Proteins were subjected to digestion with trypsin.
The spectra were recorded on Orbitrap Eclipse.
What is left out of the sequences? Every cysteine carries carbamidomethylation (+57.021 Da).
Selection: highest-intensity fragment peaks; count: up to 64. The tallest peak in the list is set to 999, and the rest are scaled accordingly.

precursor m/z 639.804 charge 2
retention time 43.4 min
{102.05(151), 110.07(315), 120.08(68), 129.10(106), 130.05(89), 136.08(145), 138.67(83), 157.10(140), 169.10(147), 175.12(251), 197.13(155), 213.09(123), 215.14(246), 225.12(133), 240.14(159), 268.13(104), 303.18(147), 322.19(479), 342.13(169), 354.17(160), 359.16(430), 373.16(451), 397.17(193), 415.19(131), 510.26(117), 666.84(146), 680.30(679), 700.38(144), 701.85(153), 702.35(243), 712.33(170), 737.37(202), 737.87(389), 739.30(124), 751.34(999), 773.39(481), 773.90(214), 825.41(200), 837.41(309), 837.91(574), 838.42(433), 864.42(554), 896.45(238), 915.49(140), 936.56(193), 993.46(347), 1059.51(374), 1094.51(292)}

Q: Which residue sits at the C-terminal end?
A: The residue is arginine (R).

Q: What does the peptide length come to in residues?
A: 12 residues.

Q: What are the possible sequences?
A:
1. SPTELAGGEDFR (99%)

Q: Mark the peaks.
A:
y1	175.12
y2	322.19
y6	680.30
y7	751.34
y8	864.42
y9	993.46
y10	1094.51
b4	415.19
b3-H2O	268.13
b4-H2O	397.17
b5-H2O	510.26
a2	157.10
E immonium	102.05
F immonium	120.08

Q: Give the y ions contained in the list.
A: y1, y2, y6, y7, y8, y9 and y10.

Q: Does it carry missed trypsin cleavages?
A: There are none.